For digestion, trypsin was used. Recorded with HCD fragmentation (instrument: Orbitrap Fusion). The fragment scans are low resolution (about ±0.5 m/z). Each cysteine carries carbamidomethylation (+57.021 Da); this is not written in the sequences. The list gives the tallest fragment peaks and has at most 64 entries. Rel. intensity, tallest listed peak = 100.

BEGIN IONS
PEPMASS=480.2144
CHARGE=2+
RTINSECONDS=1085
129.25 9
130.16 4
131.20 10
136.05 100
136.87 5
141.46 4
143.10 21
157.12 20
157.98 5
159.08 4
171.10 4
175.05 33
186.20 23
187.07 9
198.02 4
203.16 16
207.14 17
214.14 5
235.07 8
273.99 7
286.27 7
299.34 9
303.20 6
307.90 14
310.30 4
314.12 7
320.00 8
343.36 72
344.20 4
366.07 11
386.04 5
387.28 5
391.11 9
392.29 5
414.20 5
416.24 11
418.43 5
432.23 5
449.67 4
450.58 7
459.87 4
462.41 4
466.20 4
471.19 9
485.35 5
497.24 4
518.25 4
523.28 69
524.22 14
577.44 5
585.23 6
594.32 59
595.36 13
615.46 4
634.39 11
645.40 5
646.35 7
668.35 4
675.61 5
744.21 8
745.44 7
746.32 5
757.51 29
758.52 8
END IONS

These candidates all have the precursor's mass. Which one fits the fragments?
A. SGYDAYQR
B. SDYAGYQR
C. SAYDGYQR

Best fit: B
Match counts for b and y ions: 4 for A, 8 for B and 6 for C.

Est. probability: 0.99
Assignments: 136.05 imm(Y); 523.28 y4+; 594.32 y5+; 175.05 y1+ or a2+; 757.51 y6+; 157.12 y1-H2O+; 203.16 b2+; 524.22 y4+ 13C; 595.36 y5+ 13C; 366.07 b3+; 471.19 precursor-H2O++; 758.52 y6+ 13C; 303.20 y2+